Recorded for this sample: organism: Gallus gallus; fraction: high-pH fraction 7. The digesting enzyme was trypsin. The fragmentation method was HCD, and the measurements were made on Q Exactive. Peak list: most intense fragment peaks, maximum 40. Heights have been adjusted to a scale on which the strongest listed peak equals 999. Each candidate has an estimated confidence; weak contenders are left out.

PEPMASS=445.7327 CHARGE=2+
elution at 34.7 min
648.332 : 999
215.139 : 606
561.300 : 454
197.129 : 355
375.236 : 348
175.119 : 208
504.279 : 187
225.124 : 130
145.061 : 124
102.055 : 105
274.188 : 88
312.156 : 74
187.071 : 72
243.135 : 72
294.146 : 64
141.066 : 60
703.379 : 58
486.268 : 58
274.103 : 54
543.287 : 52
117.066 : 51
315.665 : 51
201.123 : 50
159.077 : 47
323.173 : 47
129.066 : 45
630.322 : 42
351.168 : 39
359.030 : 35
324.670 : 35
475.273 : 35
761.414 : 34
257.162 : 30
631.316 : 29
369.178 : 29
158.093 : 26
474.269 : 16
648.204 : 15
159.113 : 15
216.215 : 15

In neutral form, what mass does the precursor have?
From (m/z − 1.00728) × 2 we get 889.451 Da.

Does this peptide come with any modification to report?
No reportable modification.

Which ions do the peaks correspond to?
y(1) +R 175.119
y(2) +V 274.188
y(3) +T 375.236
y(4) +E 504.279
y(5) +G 561.300
y(6) +S 648.332
y(6)^2 324.670
y(7) +L 761.414
b(2) +EL 243.135
y(1)-17 158.093
y(2)-17 257.162
y(4)-18 486.268
y(5)-18 543.287
y(6)-18 630.322
y(6)-18^2 315.665
b(2)-18 225.124
b(3)-18 312.156
b(4)-18 369.178
a(1) 102.055
a(2) 215.139
internal SG-28 117.066
internal SG 145.061
internal GE-28 159.077
internal GE 187.071
internal LS 201.123
internal SGE 274.103

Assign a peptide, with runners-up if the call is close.
ELSGETVR [very strong]

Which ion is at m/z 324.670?
The annotation at m/z 324.670 is y(6)^2, which stands for the last 6 residues (SGETVR), charge 2+.

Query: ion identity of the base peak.
At m/z 648.332 the ion is y(6), which denotes the last 6 residues (SGETVR), charge 1+.